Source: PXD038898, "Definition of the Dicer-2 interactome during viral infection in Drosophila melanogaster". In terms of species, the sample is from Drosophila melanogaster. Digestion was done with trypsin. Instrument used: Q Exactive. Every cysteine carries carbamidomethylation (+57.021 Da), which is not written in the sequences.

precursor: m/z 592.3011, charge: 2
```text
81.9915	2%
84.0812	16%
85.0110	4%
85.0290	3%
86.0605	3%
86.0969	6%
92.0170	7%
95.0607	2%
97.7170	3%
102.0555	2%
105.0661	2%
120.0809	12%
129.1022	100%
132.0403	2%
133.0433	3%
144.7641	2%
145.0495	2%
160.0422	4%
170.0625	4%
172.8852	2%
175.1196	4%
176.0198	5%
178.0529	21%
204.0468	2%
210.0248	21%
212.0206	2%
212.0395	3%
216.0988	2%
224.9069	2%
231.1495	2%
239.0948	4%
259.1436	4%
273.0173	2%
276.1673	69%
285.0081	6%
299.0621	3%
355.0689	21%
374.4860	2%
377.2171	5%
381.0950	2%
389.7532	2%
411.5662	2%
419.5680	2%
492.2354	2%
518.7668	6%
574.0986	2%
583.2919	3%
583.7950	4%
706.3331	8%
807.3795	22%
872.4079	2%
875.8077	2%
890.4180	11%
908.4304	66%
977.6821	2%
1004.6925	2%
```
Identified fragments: y1 +R 175.1196, y4 +TDT 492.2354, y6 +DV 706.3331, y7 +T 807.3795, y9^2 +KT 518.7668, b2 +FK 276.1673, b3 +T 377.2171, b8 908.4304, b2-NH3 259.1436, b8-H2O 890.4180, precursor-H2O^2 583.2919, precursor-NH3^2 583.7950, imm K-NH3 84.0812, imm F 120.0809
Putative IDs:
- FKTTDVTDTR	99%
PTMs: none; Intensity explained: 46%; Bonds covered: 7 of 9; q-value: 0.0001; Source protein: ATP-dependent RNA helicase me31b (me31B, P23128); Protein's organism: Drosophila melanogaster; Order not shown by the fragments: D5-V6, T7-D8